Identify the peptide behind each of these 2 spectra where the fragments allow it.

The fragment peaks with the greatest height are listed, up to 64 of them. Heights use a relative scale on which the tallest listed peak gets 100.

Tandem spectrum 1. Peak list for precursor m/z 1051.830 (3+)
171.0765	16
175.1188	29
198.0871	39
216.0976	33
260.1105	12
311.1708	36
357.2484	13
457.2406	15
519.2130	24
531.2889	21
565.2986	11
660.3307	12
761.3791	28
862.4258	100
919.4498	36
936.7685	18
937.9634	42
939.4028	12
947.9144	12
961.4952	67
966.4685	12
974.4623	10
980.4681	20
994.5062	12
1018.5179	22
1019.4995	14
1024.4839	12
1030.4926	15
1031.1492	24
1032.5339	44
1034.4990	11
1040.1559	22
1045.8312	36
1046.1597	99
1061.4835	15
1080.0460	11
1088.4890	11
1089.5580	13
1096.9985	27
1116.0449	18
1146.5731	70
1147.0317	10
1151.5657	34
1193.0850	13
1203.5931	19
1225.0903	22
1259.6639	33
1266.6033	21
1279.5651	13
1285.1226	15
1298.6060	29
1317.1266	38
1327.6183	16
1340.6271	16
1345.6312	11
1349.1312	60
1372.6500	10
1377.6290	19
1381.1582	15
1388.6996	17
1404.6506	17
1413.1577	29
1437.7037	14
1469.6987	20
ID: no peptide assigned

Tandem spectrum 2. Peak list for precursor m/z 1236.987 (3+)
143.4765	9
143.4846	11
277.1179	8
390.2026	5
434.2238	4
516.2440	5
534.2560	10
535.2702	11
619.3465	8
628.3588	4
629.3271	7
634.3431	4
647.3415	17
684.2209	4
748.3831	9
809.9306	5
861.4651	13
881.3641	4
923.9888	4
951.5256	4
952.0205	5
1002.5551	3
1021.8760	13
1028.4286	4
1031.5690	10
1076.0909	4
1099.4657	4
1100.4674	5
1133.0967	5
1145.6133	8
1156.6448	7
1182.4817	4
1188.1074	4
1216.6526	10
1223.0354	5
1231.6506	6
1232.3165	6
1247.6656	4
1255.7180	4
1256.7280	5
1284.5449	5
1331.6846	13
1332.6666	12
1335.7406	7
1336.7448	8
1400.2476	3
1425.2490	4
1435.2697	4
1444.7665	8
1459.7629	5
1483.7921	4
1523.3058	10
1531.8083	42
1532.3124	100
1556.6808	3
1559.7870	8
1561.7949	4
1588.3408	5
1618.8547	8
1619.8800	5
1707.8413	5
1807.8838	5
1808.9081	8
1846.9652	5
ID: FELSGIPPAPR[Methyl]GVPQIEVTFDVDSNGILNVSAVEK (prob. 35%)
Assignments:
  277.1179 b2
  390.2026 b3
  516.2440 b5-H2O
  534.2560 b5
  619.3465 a6
  629.3271 b6-H2O
  647.3415 b6
  951.5256 b18++
  952.0205 b18++ 13C
  1133.0967 b21++
  1331.6846 b25-H2O++
  1335.7406 b13
  1336.7448 b13 13C
  1444.7665 y14
  1523.3058 y29-NH3++
  1531.8083 y29++
  1532.3124 y29++ 13C
  1559.7870 y15
  1588.3408 y30++

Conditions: Cleaved with trypsin. MS instrument: Orbitrap Ascend.